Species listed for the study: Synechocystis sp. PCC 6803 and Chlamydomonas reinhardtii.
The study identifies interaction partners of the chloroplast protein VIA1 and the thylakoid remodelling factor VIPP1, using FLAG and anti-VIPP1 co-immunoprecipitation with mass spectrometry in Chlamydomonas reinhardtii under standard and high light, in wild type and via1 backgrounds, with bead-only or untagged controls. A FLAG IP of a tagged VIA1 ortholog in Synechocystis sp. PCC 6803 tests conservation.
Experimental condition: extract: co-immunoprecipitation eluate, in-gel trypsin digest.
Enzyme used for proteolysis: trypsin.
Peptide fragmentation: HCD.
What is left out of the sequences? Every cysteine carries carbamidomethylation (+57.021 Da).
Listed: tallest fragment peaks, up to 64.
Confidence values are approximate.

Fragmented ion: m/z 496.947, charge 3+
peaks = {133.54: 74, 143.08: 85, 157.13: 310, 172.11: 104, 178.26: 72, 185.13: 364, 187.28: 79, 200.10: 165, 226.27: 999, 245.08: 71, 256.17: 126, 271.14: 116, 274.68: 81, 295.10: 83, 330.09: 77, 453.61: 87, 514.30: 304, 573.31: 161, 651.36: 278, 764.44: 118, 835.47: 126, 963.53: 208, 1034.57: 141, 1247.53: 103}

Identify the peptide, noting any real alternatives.
LAAAQAGAAIHPLER
Match probability: 0.99
Next best: none in contention

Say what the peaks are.
185.13,b(2)
157.13,a(2)
514.30,y(4)
651.36,y(5)
963.53,y(9)
200.10,internal AQ
573.31,y(11)-NH3++
1034.57,y(10)
256.17,b(3)
835.47,y(7)
764.44,y(6)
271.14,internal AAQ
172.11,internal AQ-CO
143.08,internal AA

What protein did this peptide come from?
GCF C-terminal domain-containing protein (CHLRE_06g269350v5, A0A2K3DN72, Chlamydomonas reinhardtii), residues 667 to 681.

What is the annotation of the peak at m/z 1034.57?
The identity of the m/z 1034.57 peak is y(10): the last 10 residues (AGAAIHPLER), charge 1+.